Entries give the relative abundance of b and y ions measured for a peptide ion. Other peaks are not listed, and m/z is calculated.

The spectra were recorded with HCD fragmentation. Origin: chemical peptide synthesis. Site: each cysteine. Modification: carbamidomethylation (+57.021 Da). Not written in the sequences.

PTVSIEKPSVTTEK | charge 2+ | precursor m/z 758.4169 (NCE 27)
mz = 199.1077 | y = 17 | ann = b2
mz = 385.2082 | y = 33 | ann = b4
mz = 609.8325 | y = 17 | ann = y11++
mz = 627.3348 | y = 17 | ann = b6
mz = 659.3666 | y = 50 | ann = y12++
mz = 709.8905 | y = 33 | ann = y13++
mz = 755.4298 | y = 17 | ann = b7
mz = 761.4039 | y = 100 | ann = y7
mz = 889.4989 | y = 33 | ann = y8
mz = 1018.5415 | y = 50 | ann = y9
mz = 1131.6256 | y = 17 | ann = y10
mz = 1218.6576 | y = 50 | ann = y11
mz = 1317.7261 | y = 17 | ann = y12

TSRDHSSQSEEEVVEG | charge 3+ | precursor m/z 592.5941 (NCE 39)
mz = 189.0870 | y = 7 | ann = b2
mz = 205.0819 | y = 12 | ann = y2
mz = 342.6566 | y = 4 | ann = b6++
mz = 345.1881 | y = 8 | ann = b3
mz = 386.1726 | y = 8 | ann = b7++
mz = 450.2019 | y = 30 | ann = b8++
mz = 460.2150 | y = 11 | ann = b4
mz = 493.7180 | y = 33 | ann = b9++
mz = 558.2393 | y = 66 | ann = b10++
mz = 597.2739 | y = 22 | ann = b5
mz = 622.7606 | y = 100 | ann = b11++
mz = 684.3060 | y = 18 | ann = b6
mz = 687.2819 | y = 52 | ann = b12++
mz = 771.3380 | y = 14 | ann = b7
mz = 899.3966 | y = 23 | ann = b8
mz = 986.4286 | y = 8 | ann = b9
mz = 1115.4712 | y = 10 | ann = b10
mz = 1244.5138 | y = 5 | ann = b11
mz = 1373.5564 | y = 12 | ann = b12

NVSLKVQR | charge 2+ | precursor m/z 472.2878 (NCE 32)
mz = 175.1190 | y = 8 | ann = y1
mz = 214.1186 | y = 26 | ann = b2
mz = 265.6741 | y = 6 | ann = y4++
mz = 301.1506 | y = 5 | ann = b3
mz = 303.1775 | y = 7 | ann = y2
mz = 322.2161 | y = 3 | ann = y5++
mz = 365.7321 | y = 35 | ann = y6++
mz = 402.2459 | y = 22 | ann = y3
mz = 415.2664 | y = 14 | ann = y7++
mz = 530.3409 | y = 27 | ann = y4
mz = 643.4250 | y = 19 | ann = y5
mz = 730.4570 | y = 100 | ann = y6
mz = 829.5254 | y = 2 | ann = y7

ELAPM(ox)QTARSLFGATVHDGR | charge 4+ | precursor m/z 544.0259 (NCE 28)
mz = 175.1190 | y = 2 | ann = y1
mz = 232.1404 | y = 11 | ann = y2
mz = 242.6168 | y = 8 | ann = y4++
mz = 243.1339 | y = 14 | ann = b2
mz = 292.1510 | y = 2 | ann = y5++
mz = 314.1711 | y = 3 | ann = b3
mz = 342.6748 | y = 3 | ann = y6++
mz = 347.1674 | y = 5 | ann = y3
mz = 406.7041 | y = 2 | ann = y8++
mz = 462.9128 | y = 2 | ann = y13+++
mz = 480.2383 | y = 5 | ann = y9++
mz = 484.2263 | y = 16 | ann = y4
mz = 496.5953 | y = 3 | ann = y14+++
mz = 539.2815 | y = 7 | ann = y15+++
mz = 583.2947 | y = 5 | ann = y5
mz = 588.2933 | y = 8 | ann = y16+++
mz = 620.6442 | y = 100 | ann = y17+++
mz = 644.3232 | y = 21 | ann = y18+++
mz = 684.3423 | y = 6 | ann = y6
mz = 744.3893 | y = 4 | ann = y14++
mz = 745.3770 | y = 2 | ann = b14++
mz = 808.4186 | y = 9 | ann = y15++
mz = 812.4009 | y = 6 | ann = y8
mz = 881.9363 | y = 5 | ann = y16++
mz = 959.4694 | y = 3 | ann = y9

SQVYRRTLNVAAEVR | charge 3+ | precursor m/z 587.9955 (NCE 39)
mz = 175.1190 | y = 56 | ann = y1
mz = 216.0979 | y = 54 | ann = b2
mz = 274.1874 | y = 100 | ann = y2
mz = 315.1663 | y = 7 | ann = b3
mz = 395.7196 | y = 5 | ann = b6++
mz = 403.2299 | y = 5 | ann = y3
mz = 446.2434 | y = 2 | ann = b7++
mz = 474.2671 | y = 20 | ann = y4
mz = 502.7854 | y = 2 | ann = b8++
mz = 545.3042 | y = 39 | ann = y5
mz = 559.8069 | y = 15 | ann = b9++
mz = 564.8278 | y = 5 | ann = y10++
mz = 609.3411 | y = 11 | ann = b10++
mz = 644.3726 | y = 16 | ann = y6
mz = 644.8597 | y = 20 | ann = b11++
mz = 680.3782 | y = 19 | ann = b12++
mz = 724.4100 | y = 1 | ann = y12++
mz = 744.8995 | y = 51 | ann = b13++
mz = 758.4155 | y = 17 | ann = y7
mz = 773.9443 | y = 1 | ann = y13++
mz = 794.4337 | y = 2 | ann = b14++
mz = 871.4996 | y = 5 | ann = y8
mz = 972.5472 | y = 6 | ann = y9